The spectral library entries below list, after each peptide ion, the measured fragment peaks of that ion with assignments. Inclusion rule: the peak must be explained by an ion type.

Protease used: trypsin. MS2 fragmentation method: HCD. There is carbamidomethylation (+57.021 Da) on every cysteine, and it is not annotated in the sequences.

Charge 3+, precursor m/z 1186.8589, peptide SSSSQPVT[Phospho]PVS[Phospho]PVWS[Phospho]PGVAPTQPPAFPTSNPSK
155.081;78 [internal PG] 169.097;83 [internal AP] 175.071;63 [b2+]
181.097;70 [internal PT-H2O] 199.107;57 [internal PT] 216.134;58 [y2-H2O+]
226.118;68 [internal QP] 244.092;79 [b3-H2O+] 266.149;108 [internal PPA]
303.129;63 [internal SSQ] 309.155;136 [internal PTQ-H2O] 327.166;139 [internal PTQ]
331.196;191 [y3+] 378.141;76 [internal PVT[Phospho]] 398.202;89 [internal APTQ]
413.217;109 [internal PPAF] 459.182;145 [b5-H2O+] 477.192;255 [b5+]
532.266;52 [y5+] 571.793;710 [y11++] 673.312;171 [b7+]
730.370;495 [y7+] 734.871;521 [y14++] 756.349;131 [b8-H3PO4+]
770.390;375 [y15++] 877.439;166 [y8+] 896.962;164 [y18++]
948.475;68 [y9+] 980.455;89 [y19++] 1045.530;159 [y10+]
1073.505;69 [y20++] 1119.472;64 [b11-H3PO4+] 1142.580;999 [y11+]
1154.196;169 [precursor-H3PO4+++] 1171.566;73 [y22++] 1255.062;68 [y23++]
1270.639;58 [y12+] 1353.123;87 [y25++] 1371.684;56 [y13+]
1413.563;55 [b13+] 1468.738;310 [y14+] 1492.709;57 [y28-H3PO4++]
1539.776;129 [y15+] 1541.686;146 [y28++]
Conf.: 0.95